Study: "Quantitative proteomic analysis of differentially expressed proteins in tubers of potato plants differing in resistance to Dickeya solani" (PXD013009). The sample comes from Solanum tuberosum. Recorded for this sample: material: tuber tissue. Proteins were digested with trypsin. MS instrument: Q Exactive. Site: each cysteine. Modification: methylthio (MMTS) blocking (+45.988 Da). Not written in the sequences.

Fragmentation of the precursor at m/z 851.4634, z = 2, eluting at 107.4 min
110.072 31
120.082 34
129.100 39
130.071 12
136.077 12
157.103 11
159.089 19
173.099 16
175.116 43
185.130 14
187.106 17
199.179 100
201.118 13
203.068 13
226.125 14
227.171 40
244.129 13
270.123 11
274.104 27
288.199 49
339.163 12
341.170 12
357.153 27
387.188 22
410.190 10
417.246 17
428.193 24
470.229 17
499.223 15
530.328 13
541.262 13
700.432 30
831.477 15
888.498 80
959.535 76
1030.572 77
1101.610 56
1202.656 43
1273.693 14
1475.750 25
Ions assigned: y_1 at 175.116, y_3 at 417.246, y_4 at 530.328, y_6 at 700.432, y_7 at 831.477, y_8 at 888.498, y_9 at 959.535, y_10 at 1030.572, y_11 at 1101.610, y_12 at 1202.656, y_13 at 1273.693, y_15 at 1475.750, a_2 at 199.179, internal SD at 203.068, internal ATA at 244.129, internal SDA at 274.104, internal ISDA at 387.188
Candidate: LISDATAAAGMGLIELR 0.99
Molecular formula: C73H128N20O24S; Error: -0.5 ppm; Matched intensity: 59%; Backbone bonds with an ion: 12 of 16